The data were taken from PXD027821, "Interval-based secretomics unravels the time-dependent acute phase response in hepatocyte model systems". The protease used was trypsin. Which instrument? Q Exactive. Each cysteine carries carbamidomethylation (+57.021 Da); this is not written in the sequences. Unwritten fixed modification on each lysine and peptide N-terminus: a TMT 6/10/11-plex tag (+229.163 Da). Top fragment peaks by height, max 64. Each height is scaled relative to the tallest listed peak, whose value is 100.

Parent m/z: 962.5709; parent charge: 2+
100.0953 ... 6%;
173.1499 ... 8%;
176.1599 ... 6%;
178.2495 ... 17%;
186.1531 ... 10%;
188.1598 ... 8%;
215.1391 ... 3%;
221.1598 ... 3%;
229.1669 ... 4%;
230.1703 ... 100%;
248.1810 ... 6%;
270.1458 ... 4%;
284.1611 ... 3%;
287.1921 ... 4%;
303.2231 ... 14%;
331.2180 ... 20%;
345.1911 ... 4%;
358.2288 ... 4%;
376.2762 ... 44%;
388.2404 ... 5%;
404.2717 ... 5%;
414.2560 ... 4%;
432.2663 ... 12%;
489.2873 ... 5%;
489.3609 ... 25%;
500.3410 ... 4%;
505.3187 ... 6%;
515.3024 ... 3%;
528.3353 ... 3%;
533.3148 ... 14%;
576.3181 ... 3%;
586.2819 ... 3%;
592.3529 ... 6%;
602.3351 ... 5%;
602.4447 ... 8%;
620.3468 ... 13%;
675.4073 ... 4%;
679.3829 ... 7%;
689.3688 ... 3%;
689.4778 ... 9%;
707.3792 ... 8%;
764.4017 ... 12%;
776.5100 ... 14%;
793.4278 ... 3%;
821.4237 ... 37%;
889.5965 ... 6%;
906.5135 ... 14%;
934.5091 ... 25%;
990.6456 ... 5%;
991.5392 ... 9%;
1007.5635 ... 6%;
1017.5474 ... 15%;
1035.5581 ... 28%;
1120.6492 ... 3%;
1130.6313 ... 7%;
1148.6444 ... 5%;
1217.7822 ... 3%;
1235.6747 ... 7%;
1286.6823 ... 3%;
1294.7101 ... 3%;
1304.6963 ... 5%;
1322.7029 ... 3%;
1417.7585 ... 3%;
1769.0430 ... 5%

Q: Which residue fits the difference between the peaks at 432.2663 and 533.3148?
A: Difference 101.0485, in line with threonine (T) (residue mass 101.0477).

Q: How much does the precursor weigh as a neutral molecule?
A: Take the m/z, subtract 1.00728, multiply what remains by 2, and you get 1923.127 Da.

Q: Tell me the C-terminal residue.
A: Lysine [K].

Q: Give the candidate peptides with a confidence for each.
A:
  TTTSSGGLTISSLLK (99%)

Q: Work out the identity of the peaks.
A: 230.1703 [tag ion], 376.2762 [y1], 821.4237 [b7], 1035.5581 [b9], 489.3609 [y2], 934.5091 [b8], 331.2180 [b1], 1017.5474 [b9-H2O], 776.5100 [y5], 906.5135 [a8], 303.2231 [a1], 533.3148 [b3], 620.3468 [b4], 432.2663 [b2], 764.4017 [b6], 689.4778 [y4], 602.4447 [y3], 707.3792 [b5], 679.3829 [a5], 1130.6313 [b10-H2O], 1235.6747 [b11], 1007.5635 [a9], 592.3529 [a4], 505.3187 [a3], 889.5965 [y6], 1304.6963 [b12-H2O], 1148.6444 [b10], 404.2717 [a2], 990.6456 [y7], 602.3351 [b4-H2O], 414.2560 [b2-H2O], 1322.7029 [b12], 793.4278 [a7], 689.3688 [b5-H2O], 215.1391 [int(LT)], 1294.7101 [a12], 515.3024 [b3-H2O], 1120.6492 [a10]

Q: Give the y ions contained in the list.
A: y1, y2, y3, y4, y5, y6 and y7.

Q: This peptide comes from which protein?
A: Vacuolar protein sorting-associated protein 53 homolog (VPS53, Q5VIR6), residues 520 to 534.

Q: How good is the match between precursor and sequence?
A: Calculated m/z: 962.5720; error: -1.1 ppm.